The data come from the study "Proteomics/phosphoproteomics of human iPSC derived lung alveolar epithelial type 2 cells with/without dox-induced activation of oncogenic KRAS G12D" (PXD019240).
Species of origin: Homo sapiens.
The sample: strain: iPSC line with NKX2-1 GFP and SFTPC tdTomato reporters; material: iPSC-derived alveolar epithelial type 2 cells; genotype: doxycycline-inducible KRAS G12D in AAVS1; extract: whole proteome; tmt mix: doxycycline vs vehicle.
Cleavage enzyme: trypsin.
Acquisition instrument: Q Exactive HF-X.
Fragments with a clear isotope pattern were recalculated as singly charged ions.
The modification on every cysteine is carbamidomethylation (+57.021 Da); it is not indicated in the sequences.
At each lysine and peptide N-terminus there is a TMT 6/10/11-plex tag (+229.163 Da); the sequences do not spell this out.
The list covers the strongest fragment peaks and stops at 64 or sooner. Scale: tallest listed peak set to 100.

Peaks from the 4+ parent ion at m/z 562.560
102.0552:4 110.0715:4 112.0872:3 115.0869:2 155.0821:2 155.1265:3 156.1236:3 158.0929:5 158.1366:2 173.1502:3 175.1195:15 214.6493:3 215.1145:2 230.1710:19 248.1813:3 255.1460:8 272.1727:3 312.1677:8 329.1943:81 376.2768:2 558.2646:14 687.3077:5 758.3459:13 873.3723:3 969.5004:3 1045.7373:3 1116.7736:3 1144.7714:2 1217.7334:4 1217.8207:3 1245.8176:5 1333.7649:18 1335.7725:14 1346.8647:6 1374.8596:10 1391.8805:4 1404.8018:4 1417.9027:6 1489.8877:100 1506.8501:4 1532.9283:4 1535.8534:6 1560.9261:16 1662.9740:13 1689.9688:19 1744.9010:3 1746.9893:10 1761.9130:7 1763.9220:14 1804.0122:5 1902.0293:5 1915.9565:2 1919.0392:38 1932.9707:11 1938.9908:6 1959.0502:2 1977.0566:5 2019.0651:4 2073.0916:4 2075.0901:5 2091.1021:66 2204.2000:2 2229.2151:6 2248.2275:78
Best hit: EKKATEDAEGGDGPR, 0.99
Modified residues: only the fixed ones; Molecular formula: C86[13C]12H162N23[15N]3O33; Protein's organism: Homo sapiens; Measured neutral mass: 2246.211 Da
Fragment assignments: {"b7": 1489.8877, "y3": 329.1943, "b12": 1919.0392, "whole tag": 230.1710, "b9": 1689.9688, "b8": 1560.9261, "y1": 175.1195, "y6": 558.2646, "y8": 758.3459, "b10": 1746.9893, "b6": 1374.8596, "y3-17": 312.1677, "y2-17": 255.1460, "a6": 1346.8647, "b11": 1804.0122, "y7": 687.3077, "y1-17": 158.0929, "b5": 1245.8176, "imm E": 102.0552, "a8": 1532.9283, "y2": 272.1727, "a5": 1217.8207, "a3": 1045.7373, "y9": 873.3723, "a4": 1116.7736, "imm R-17": 112.0872, "b13-17": 1959.0502, "b4": 1144.7714, "GP internal": 155.0821}